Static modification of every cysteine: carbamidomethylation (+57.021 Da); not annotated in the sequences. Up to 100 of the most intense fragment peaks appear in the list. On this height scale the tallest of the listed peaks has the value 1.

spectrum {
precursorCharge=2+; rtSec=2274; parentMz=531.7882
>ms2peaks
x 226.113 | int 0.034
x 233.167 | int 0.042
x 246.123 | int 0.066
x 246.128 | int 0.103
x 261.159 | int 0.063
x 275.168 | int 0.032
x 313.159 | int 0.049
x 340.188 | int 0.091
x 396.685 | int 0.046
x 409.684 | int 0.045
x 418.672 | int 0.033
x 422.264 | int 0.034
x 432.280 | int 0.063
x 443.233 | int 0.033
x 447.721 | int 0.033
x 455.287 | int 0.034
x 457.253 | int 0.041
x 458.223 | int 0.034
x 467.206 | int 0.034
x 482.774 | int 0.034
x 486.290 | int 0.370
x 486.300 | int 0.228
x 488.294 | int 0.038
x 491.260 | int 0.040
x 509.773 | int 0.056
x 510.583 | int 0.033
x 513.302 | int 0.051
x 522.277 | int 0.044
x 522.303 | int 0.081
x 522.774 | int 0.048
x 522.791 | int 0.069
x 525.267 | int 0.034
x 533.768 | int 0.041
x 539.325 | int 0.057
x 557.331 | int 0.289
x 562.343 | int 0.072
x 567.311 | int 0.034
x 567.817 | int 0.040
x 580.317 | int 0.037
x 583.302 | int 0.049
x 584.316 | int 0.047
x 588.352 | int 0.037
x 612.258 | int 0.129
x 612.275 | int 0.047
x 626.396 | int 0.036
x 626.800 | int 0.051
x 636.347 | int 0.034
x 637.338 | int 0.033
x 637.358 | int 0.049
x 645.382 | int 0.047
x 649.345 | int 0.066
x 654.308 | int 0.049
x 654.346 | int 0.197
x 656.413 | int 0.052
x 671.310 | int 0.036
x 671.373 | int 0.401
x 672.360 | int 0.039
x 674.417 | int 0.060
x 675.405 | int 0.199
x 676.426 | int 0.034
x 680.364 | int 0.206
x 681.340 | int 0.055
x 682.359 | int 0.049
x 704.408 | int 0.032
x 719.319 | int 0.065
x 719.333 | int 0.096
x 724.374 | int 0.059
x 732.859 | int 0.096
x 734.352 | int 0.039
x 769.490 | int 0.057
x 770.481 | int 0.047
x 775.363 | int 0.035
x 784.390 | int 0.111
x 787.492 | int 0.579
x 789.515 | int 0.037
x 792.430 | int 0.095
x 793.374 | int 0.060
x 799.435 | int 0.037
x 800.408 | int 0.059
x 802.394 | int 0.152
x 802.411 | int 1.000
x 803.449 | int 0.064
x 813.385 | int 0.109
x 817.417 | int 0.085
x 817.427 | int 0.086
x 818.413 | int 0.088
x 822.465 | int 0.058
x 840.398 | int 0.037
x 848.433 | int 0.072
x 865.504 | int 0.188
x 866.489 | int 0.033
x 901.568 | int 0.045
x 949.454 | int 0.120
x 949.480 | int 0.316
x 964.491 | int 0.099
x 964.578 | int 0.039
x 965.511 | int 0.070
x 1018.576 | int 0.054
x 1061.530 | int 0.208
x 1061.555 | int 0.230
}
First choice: LFMNAPEIK [near certain, 99%]
Theoretical neutral mass: 1061.5580 Da
Matched intensity: 32%
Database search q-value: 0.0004
Neutral mass: 1061.562 Da
Order not fixed by the main ion series: P6-K9
Peak assignments: y4 (486.290) | y5 (557.331) | y6 (671.373) | y7 (802.411) | y8 (949.480) | b2 (261.159) | y5-H2O (539.325) | y6-NH3 (654.346) | y7-H2O (784.390) | a2 (233.167) | parent-H2O++ (522.774) | PEI internal (340.188)

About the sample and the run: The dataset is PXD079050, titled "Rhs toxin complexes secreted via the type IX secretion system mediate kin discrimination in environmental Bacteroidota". The sample derives from Chryseobacterium nematophagum. Recorded for this sample: material: culture supernatant (secreted proteins); genotype: wild type; time: overnight culture; extract: TCA precipitation. Proteins were subjected to digestion with trypsin. Source instrument: timsTOF HT.